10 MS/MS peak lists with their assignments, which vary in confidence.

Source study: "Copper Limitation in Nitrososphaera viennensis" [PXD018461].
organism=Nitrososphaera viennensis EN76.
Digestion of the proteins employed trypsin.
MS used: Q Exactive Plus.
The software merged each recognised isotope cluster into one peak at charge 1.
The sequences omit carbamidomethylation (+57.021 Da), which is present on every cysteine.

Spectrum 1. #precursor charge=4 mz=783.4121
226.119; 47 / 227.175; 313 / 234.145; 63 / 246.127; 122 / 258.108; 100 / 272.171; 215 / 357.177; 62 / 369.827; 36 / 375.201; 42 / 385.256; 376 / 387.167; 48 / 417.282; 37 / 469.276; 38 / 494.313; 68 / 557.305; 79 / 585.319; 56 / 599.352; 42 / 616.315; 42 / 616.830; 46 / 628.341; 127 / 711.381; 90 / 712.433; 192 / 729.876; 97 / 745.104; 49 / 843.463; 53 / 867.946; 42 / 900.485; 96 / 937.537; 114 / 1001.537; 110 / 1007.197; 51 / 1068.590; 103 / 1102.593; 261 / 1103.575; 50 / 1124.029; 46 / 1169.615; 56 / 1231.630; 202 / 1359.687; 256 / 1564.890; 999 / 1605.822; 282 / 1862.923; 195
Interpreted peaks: internal-PQ 226.119 | b2 227.175 | internal-EQ 258.108 | y2 272.171 | internal-VEQ 357.177 | internal-QFV 375.201 | y3 385.256 | b8^2 469.276 | y5 557.305 | b10^2 585.319 | b5 599.352 | y12^2 616.315 | y6 628.341 | b6 712.433 | y14^2 729.876 | y8 843.463 | y9 900.485 | b8 937.537 | y10 1001.537 | b9 1068.590 | y11 1102.593 | y12 1231.630 | y13 1359.687 | y15 1605.822 | y17 1862.923
Leading candidate: ILSERIPQMTVEQFVQETTGSKAGDIPR - very high
Order not shown by the fragments: S3-R5, P7-Q8, E12-Q13, S21-K22, G24-D25, P27-R28

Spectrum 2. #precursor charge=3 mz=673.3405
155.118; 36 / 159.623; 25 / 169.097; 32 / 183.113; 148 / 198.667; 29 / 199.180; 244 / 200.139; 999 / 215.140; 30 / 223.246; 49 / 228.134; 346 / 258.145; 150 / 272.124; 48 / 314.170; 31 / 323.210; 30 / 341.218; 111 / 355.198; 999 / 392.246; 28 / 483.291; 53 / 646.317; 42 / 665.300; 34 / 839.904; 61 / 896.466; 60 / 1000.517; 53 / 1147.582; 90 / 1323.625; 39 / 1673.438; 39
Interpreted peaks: internal-PA 169.097 | a2 200.139 | b2 228.134 | y3 258.145 | internal-EAA 272.124 | internal-LEA 314.170 | b3-18 323.210 | b3 341.218 | y4 355.198 | y5 483.291 | y9 1000.517 | y10 1147.582
Leading candidate: NLLEAAMQFMEKEKPPAA - high
Order not shown by the fragments: N1-L2, E4-Q8, M10-E13, P16-A18

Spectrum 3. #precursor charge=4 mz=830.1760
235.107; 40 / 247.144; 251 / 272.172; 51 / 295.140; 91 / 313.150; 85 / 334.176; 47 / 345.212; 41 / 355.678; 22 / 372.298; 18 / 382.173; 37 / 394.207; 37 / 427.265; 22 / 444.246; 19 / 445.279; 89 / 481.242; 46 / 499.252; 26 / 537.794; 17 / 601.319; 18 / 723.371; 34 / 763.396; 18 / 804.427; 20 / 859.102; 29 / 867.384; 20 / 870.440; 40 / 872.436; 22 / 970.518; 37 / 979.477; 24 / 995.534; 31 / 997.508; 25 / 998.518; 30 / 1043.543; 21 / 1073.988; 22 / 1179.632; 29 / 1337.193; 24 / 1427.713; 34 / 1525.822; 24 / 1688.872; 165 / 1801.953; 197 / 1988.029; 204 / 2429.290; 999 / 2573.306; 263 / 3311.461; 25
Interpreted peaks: internal-FS 235.107 | b2 247.144 | internal-SPQ-18 295.140 | internal-SPQ 313.150 | b3 334.176 | y4-18 427.265 | y4 445.279 | y15^3 601.319 | y6 723.371 | y13^2 763.396 | y7 870.440 | y8 998.518 | y13 1525.822 | y14 1688.872 | y15 1801.953 | y16 1988.029 | y23 2573.306
Leading candidate: VFSPQSVGGPSSSLWLYVKNADKFYDQAVK - high
Order not shown by the fragments: V1-F2, P4-V7, G8-L14, V18-D22, Y25-D26, Q27-K30

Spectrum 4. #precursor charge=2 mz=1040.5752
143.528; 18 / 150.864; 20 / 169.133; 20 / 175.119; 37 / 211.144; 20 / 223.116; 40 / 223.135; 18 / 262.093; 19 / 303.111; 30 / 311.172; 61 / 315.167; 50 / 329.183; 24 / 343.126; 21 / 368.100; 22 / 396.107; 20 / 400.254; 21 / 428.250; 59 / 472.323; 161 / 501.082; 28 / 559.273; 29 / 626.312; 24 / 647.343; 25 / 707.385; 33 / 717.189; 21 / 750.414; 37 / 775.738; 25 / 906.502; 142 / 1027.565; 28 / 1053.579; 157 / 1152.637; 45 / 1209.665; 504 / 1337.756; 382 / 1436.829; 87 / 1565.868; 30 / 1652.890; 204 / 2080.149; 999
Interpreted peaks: y1 175.119 | b4-18 311.172 | b4 329.183 | a5 400.254 | b5 428.250 | y4 472.323 | b7-18 626.312 | y6 750.414 | y8 906.502 | b11 1027.565 | y9 1053.579 | y10 1152.637 | y11 1209.665 | y12 1337.756 | y13 1436.829 | y14 1565.868 | y15 1652.890 | precursor 2080.149
Leading candidate: AISGVSEVKGVFGVYDIIAR - very high
Order not shown by the fragments: A1-G4, G13-V14, Y15-D16, I17-A19

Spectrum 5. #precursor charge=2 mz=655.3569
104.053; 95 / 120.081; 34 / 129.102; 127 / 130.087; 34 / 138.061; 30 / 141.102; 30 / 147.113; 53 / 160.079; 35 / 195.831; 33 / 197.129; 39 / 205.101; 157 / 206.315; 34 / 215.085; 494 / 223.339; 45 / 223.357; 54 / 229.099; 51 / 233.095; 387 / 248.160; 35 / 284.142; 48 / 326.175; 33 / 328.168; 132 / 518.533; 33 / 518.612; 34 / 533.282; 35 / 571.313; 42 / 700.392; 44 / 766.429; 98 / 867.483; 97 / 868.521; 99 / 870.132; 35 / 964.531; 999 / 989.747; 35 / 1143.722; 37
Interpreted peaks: immonium M 104.053 | y1-18 129.102 | y1-17 130.087 | y1 147.113 | a2 205.101 | b2-18 215.085 | b2 233.095 | y2 248.160 | b3-18 328.168 | y6 766.429 | y7 867.483 | y8 964.531
Leading candidate: MTIPTIEYLTK - very high
Order not shown by the fragments: M1-T2, I6-L9

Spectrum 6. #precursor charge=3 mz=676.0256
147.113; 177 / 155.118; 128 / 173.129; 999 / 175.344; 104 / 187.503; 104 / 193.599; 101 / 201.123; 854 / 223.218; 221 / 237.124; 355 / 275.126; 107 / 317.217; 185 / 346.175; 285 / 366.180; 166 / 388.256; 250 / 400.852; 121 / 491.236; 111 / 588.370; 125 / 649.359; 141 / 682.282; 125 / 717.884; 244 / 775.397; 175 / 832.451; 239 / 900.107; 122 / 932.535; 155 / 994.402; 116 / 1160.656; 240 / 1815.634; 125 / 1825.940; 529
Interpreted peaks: y1 147.113 | a2 173.129 | b2 201.123 | internal-HH 275.126 | y3 317.217 | b3-18 346.175 | y4 388.256 | y6 588.370 | y12^2 649.359 | y13^2 717.884 | y14^2 775.397 | y9 932.535 | y11 1160.656 | y16 1825.940
Leading candidate: VTYIDHHDISKETVAGLK - very high
Order not shown by the fragments: V1-T2, Y3-I4, D8-I9, S10-E12, T13-V14, G16-L17

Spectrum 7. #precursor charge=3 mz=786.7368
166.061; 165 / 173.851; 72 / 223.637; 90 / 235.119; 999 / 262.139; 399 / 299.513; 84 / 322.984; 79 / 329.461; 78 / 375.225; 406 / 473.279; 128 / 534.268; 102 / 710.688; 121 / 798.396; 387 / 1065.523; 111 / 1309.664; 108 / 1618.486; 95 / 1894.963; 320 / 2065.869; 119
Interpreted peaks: y2 262.139 | y3 375.225 | internal-PHIAD 534.268 | y14^2 798.396 | y17 1894.963
Leading candidate: KTPHIADMRPGGTYVMLDLDK - low

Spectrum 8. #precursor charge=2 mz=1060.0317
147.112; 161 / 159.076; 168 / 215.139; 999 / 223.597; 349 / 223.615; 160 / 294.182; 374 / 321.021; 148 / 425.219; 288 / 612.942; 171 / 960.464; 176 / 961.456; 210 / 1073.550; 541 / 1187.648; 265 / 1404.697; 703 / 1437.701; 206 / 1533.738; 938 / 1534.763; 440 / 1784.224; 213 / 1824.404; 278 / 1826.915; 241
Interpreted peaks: y1 147.112 | b2 159.076 | y2 294.182 | y3 425.219 | y7 960.464 | y8 1073.550 | y11 1404.697 | y12 1533.738
Leading candidate: SALNSLESMLISRYEMFK - high
Order not shown by the fragments: S1-A2, L3-L6, S8-L10, S12-E15

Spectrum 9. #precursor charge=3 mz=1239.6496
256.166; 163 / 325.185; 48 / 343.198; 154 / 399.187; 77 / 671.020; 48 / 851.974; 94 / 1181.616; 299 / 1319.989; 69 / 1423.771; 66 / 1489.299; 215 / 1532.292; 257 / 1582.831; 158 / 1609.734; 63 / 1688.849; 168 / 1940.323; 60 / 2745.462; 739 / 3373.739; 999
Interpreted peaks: b3 256.166 | b4-18 325.185 | b4 343.198 | internal-SPDV 399.187 | y14^2 851.974 | y20^2 1181.616 | y27^2 1532.292
Leading candidate: LAASPDVSMVGLVDGVFLQDYPPTPIEVYQLARR - low

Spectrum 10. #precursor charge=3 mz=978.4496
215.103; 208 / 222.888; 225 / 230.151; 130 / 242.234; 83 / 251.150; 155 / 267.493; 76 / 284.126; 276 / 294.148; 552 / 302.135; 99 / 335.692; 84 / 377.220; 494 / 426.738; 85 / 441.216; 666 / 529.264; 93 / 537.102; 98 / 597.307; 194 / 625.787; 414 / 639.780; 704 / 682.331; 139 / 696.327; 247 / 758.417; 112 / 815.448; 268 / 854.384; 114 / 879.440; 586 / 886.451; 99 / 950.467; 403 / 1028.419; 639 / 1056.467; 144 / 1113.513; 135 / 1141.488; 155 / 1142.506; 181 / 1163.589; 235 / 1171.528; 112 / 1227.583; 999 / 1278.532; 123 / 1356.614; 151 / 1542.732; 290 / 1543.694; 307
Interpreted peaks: b2 215.103 | y2-64 230.151 | internal-LH 251.150 | b3-18 284.126 | y2 294.148 | b3 302.135 | y3-64 377.220 | y3 441.216 | b6 529.264 | y5 597.307 | b12^2 639.780 | b13^2 696.327 | y7-64 758.417 | y8-64 815.448 | y8 879.440 | y9 950.467 | b10 1028.419 | b20^2 1056.467 | b11 1141.488 | y12-64 1163.589 | y12 1227.583 | y13 1356.614
Leading candidate: VDSAGVCHSDLHLWEGGYAGPQGVFM(ox)K - very high
Order not shown by the fragments: V1-D2, A4-V6, C7-D10, G16-Y18, P21-Q22, G23-V24, M26-K27